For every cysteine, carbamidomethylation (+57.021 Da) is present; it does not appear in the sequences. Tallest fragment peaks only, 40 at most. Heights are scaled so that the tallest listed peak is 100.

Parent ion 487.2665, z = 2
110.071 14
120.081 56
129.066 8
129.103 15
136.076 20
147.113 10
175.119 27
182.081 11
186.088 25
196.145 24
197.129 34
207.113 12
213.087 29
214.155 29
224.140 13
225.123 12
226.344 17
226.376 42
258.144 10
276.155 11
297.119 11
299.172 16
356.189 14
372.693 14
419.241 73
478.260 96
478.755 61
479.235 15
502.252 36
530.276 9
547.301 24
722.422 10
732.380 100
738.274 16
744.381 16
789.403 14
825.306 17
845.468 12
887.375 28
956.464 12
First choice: QLGQQPFR
Posterior probability: 99%
Elemental formula: C43H68N14O12
Calculated mass: 972.5141 Da
Precursor error: +4.4 ppm
Intensity explained: 55%
Bond coverage: 6 of 7
Assignments:
mz,ion
732.380,y6
478.260,p-H2O 2+
419.241,y3
478.755,p-NH3 2+
120.081,imm(F)
214.155,a2
175.119,y1
186.088,int. GQ
547.301,y4
299.172,b3
224.140,b2-H2O
845.468,y7
225.123,b2-NH3
530.276,y4-NH3
Probably co-isolated: HVHPTTAPDVTSSLPEEK (4+), giving y1 147.113, y2 276.155, y4 502.252, b7 744.381, y7 789.403, b9 956.464

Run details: The specimen is from Homo sapiens. Recorded for this sample: strain: MCF7; material: cells; extract: pan-14-3-3 immunoprecipitation. Digest: trypsin. Mass spectrometer: Orbitrap Exploris 480. Fragmentation method: HCD.